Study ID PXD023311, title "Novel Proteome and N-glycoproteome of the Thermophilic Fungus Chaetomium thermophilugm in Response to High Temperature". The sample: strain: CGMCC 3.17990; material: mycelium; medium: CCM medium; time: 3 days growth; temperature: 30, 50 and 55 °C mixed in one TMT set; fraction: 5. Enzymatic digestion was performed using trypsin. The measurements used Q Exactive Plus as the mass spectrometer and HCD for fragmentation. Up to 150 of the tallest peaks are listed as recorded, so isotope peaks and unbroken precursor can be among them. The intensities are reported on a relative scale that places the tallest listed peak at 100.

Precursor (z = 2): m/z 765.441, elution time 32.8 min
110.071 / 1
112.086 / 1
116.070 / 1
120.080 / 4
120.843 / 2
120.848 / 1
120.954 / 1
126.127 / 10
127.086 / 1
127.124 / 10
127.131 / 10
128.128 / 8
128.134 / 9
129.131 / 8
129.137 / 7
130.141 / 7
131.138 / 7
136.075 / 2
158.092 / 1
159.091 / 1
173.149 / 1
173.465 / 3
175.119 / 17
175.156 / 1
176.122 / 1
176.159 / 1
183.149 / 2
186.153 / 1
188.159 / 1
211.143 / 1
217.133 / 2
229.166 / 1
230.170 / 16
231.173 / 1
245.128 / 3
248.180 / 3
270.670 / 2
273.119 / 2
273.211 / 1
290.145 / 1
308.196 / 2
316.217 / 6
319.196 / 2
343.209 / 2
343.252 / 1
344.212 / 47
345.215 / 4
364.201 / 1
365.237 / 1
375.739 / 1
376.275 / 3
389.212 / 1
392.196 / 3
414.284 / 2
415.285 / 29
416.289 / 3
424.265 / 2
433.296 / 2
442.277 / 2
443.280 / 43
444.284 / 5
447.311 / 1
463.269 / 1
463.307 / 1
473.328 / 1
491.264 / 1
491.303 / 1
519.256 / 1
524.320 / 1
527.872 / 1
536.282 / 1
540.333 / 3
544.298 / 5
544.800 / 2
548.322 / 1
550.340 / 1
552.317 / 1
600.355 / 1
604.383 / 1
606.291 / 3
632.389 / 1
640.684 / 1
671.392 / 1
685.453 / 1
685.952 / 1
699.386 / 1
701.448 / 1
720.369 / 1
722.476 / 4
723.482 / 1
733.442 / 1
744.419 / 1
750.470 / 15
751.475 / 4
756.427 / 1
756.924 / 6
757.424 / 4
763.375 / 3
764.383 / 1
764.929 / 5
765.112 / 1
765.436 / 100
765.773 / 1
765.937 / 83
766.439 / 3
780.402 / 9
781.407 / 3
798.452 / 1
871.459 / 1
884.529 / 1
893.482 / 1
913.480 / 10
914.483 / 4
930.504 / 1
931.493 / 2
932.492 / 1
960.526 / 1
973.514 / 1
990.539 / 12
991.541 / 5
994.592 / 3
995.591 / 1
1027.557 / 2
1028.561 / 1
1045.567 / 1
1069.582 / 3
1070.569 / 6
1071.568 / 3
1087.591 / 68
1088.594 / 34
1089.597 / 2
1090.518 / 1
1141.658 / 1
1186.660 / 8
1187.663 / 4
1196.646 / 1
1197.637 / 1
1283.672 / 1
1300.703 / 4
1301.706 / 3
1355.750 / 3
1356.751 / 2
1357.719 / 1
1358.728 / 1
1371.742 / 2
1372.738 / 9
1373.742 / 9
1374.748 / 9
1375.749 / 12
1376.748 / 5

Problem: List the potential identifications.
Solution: (+229.16)-NVPPLPFFVDR
Estimated probability: 90%

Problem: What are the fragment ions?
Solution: immonium R-NH3 = 112.09, immonium F = 120.08, reporter = 126.13, reporter = 127.12, reporter = 127.13, reporter = 128.13, reporter = 128.13, reporter = 129.13, reporter = 129.14, reporter = 130.14, reporter = 131.14, y1-NH3 = 158.09, y1 = 175.12, y1 isotope = 176.12, int. PL-CO = 183.15, int. PL = 211.14, int. PF-CO = 217.13, tag ion = 230.17, tag ion isotope = 231.17, int. PF = 245.13, y2-NH3 = 273.12, y2 = 290.15, int. PPL = 308.20, a1 = 316.22, b1 = 344.21, b1 isotope = 345.22, y3 = 389.21, int. PFF = 392.20, a2 = 415.29, a2 isotope = 416.29, b2 = 443.28, b2 isotope = 444.28, int. PFFV = 491.26, y4-NH3 = 519.26, y4 = 536.28, b3 = 540.33, y9^2+ = 544.30, y9^2+ isotope = 544.80, int. PPLPF = 552.32, int. PFFVD = 606.29, int. PPLPFF = 699.39, a5 = 722.48, a5 isotope = 723.48, b5-NH3 = 733.44, b5 = 750.47, b5 isotope = 751.48, parent-H2O^2+ = 756.43, parent-NH3^2+ = 756.92, parent-NH3^2+ isotope = 757.42, y6-NH3 = 763.38, y6-NH3 isotope = 764.38, parent^2+ = 765.44, parent^2+ isotope = 765.94, parent^2+ 2nd isotope = 766.44, y6 = 780.40, y6 isotope = 781.41, y7 = 893.48, y8-NH3 = 973.51, y8 = 990.54, y8 isotope = 991.54, b7 = 994.59, b7 isotope = 995.59, y9-H2O = 1069.58, y9-NH3 = 1070.57, y9-NH3 isotope = 1071.57, y9 = 1087.59, y9 isotope = 1088.59, y9 2nd isotope = 1089.60, b8 = 1141.66, y10 = 1186.66, y10 isotope = 1187.66, b10 = 1355.75, b10 isotope = 1356.75

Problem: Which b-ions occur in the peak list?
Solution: b1, b2, b3, b5, b7, b8 and b10.

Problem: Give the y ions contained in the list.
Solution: y1, y2, y3, y4, y6, y7, y8, y9 and y10.

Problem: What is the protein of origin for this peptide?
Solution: Large ribosomal subunit protein mL49 (CTHT_0020060, G0S384, Chaetomium thermophilum), residues 95 to 105.

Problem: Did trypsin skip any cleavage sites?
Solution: Count: 0.